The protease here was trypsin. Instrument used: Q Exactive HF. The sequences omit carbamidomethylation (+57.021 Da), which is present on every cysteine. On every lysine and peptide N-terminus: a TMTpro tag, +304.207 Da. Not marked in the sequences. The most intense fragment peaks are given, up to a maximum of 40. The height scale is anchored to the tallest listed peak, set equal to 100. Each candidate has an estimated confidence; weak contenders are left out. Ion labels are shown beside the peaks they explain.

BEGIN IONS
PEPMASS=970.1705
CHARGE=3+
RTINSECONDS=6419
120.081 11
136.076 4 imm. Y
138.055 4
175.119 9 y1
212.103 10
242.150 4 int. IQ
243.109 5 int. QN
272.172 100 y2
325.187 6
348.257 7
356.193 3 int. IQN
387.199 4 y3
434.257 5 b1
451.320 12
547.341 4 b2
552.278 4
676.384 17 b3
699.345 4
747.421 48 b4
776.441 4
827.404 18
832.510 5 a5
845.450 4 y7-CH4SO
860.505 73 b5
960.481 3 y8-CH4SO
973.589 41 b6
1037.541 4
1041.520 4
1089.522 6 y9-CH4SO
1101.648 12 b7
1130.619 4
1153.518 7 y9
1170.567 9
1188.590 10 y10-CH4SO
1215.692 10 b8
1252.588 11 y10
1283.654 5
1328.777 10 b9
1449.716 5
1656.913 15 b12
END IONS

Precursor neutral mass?
First m/z − 1.00728, then × 3: 2907.490 Da.

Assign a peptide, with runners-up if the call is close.
ELEALIQNLDNVVEDYM[Oxidation]LVDPR (0.99)

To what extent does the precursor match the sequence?
m/z (calc) = 970.1693; error = +1.3 ppm.

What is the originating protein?
Vigilin (Hdlbp, Q9Z1A6), residues 789 to 810.

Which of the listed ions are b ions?
b1, b2, b3, b4, b5, b6, b7, b8, b9 and b12.

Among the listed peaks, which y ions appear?
y1, y2, y3, y9 and y10.